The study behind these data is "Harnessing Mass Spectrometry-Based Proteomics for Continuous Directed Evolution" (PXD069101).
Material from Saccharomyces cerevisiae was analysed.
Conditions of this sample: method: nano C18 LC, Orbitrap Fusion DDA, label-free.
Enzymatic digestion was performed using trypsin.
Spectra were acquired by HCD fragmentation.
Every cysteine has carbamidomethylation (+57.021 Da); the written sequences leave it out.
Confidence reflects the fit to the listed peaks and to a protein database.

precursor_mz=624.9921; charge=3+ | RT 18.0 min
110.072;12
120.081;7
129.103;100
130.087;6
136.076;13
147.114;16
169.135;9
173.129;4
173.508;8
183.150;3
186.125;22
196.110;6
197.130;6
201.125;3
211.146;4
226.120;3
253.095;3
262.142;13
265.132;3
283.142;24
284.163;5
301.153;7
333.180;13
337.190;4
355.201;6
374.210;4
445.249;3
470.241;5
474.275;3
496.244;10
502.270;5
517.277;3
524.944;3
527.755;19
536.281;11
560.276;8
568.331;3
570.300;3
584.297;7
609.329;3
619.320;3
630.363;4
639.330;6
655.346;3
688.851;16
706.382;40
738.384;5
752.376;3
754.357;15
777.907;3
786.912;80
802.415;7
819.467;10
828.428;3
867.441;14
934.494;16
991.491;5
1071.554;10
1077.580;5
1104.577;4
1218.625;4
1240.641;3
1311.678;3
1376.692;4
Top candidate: DGKPVSAFHDIPLYADK (prob. 99%)
PTMs: none
Formula: C86H129N21O26
Explained intensity: 83%
From protein: Inorganic pyrophosphatase (IPP1, P00817)
Position in protein: 23-39
Order not shown by the fragments: D1-K3, S6-A7
Fragment ions:
110.072,immonium H
120.081,immonium F
129.103,y1-H2O
130.087,y1-NH3
136.076,immonium Y
147.114,y1
169.135,int. PV-CO
183.150,int. IP-CO
186.125,int. GK
197.130,int. PV
211.146,int. IP
253.095,int. HD
262.142,y2
283.142,b3-H2O
284.163,int. PVS
301.153,b3
333.180,y3
355.201,int. PVSA
374.210,int. PLY
445.249,int. PLYA
470.241,b9²⁺
496.244,y4
502.270,int. PVSAF
524.944,y14³⁺
527.755,b10²⁺
536.281,y9²⁺
560.276,int. PLYAD
609.329,y5
619.320,parent-NH3³⁺
639.330,int. PVSAFH
655.346,b7
688.851,y12²⁺
706.382,y6
738.384,y13²⁺
777.907,y14-H2O²⁺
786.912,y14²⁺
802.415,b8
819.467,y7
934.494,y8
1071.554,y9
1218.625,y10
1376.692,y12